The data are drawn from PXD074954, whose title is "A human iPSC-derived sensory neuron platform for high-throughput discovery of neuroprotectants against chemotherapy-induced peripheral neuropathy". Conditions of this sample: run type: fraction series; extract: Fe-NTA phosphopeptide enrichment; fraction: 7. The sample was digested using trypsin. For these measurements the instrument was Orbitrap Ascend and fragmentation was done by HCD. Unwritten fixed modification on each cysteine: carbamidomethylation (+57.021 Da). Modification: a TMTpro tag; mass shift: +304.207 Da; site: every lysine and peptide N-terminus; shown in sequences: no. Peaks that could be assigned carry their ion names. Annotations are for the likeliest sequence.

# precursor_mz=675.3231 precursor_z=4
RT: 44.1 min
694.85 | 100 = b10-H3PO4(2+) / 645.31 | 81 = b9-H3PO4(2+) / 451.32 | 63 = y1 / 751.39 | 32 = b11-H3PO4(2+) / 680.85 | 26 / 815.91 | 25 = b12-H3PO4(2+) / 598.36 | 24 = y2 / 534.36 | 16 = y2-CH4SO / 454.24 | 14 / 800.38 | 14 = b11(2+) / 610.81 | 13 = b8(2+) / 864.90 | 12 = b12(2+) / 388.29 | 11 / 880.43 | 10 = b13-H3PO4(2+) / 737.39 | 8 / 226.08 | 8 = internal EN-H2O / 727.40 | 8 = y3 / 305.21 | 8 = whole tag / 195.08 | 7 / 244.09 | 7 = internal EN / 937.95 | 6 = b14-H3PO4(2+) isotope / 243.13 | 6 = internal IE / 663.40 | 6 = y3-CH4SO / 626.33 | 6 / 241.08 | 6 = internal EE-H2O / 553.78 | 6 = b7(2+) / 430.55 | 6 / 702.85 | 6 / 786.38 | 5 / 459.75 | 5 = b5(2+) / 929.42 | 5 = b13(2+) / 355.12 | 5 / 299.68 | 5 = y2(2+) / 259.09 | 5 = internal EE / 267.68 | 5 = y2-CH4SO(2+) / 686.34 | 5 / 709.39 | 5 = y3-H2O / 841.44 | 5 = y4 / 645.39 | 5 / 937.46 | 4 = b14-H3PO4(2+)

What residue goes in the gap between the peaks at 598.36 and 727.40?
Gap of 129.04 observed, consistent with residue mass 129.04 for glutamate (E).

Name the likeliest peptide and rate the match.
NRDVEMGNS(+79.97)VIEENEM(+15.99)K (confidence 0.99)

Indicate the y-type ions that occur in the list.
y1, y2, y3 and y4.